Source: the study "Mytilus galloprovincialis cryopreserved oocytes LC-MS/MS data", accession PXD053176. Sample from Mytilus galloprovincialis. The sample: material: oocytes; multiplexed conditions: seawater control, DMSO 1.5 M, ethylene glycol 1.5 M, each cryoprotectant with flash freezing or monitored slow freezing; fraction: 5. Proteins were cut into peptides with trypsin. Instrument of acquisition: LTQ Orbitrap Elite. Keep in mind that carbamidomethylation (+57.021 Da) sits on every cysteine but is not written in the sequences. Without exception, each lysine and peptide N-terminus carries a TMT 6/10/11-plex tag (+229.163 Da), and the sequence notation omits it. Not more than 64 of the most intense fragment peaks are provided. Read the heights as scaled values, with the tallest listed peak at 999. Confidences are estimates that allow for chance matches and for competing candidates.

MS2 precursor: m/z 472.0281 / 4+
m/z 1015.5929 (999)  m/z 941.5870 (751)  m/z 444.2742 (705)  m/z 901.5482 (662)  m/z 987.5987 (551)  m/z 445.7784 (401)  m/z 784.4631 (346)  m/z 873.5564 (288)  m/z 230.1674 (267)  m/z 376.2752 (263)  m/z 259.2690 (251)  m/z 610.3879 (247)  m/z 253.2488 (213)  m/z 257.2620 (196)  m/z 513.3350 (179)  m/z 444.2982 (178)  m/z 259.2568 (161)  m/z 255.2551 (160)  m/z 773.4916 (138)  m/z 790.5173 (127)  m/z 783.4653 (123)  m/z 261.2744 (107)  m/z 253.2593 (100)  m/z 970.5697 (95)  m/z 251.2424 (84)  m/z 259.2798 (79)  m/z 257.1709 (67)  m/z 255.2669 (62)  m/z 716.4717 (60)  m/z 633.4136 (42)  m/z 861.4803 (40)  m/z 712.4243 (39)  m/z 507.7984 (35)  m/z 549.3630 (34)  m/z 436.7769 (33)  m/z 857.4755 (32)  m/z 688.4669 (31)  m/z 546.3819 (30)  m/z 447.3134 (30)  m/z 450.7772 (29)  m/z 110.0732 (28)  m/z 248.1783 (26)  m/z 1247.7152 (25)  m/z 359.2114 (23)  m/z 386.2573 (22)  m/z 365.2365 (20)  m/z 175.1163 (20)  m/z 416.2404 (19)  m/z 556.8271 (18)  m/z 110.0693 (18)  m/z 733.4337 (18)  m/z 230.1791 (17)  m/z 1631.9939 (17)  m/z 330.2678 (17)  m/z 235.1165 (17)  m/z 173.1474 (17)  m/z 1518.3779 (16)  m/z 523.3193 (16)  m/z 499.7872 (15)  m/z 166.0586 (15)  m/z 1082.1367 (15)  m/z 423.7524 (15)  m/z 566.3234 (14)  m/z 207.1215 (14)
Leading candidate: EKGQNPYPHK, 99%
Modifications: only the fixed ones; Monoisotopic mass: 1884.0826 Da; Mass error: +0.4 ppm; Explained intensity: 41%
Explained peaks:
ion	m/z
b(5)	1015.5929
b(4)	901.5482
a(5)	987.5987
a(4)	873.5564
y(1)	376.2752
y(3)	610.3879
y(2)	513.3350
b(3)	773.4916
y(2)^2	257.1709
b(2)	716.4717
imm H	110.0732
b(1)	359.2114
b(6)^2	556.8271
b(5)-NH3^2	499.7872